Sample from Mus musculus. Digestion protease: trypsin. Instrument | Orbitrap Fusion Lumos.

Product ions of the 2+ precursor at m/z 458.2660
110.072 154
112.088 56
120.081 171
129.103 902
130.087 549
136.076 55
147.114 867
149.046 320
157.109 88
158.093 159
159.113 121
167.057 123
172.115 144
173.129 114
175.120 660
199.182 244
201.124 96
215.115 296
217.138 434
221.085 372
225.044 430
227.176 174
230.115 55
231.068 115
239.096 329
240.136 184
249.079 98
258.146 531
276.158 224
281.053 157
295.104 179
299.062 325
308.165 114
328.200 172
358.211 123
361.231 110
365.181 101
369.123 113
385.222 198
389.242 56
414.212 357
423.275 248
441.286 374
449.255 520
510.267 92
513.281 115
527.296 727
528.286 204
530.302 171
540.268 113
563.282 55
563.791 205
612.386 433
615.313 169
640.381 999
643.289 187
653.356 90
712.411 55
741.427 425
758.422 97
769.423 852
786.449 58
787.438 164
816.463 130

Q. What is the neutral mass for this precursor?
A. 914.517 Da, the result of (m/z minus 1.00728) times 2.

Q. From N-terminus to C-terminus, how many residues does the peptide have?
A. It contains 7 residues.

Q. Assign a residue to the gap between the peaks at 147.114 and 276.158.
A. The gap amounts to 129.044; the matching residue is glutamate (E) at residue mass 129.043.

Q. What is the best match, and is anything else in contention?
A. RQELLEK
Probability correct: 0.95

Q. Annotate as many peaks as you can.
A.
m/z 112.088: immonium R-NH3
m/z 129.103: y1-H2O+
m/z 130.087: y1-NH3+
m/z 147.114: y1+
m/z 258.146: y2-H2O+
m/z 276.158: y2+
m/z 389.242: y3+
m/z 414.212: b3+
m/z 510.267: b4-NH3+
m/z 527.296: b4+
m/z 612.386: a5+
m/z 640.381: b5+
m/z 741.427: a6+
m/z 769.423: b6+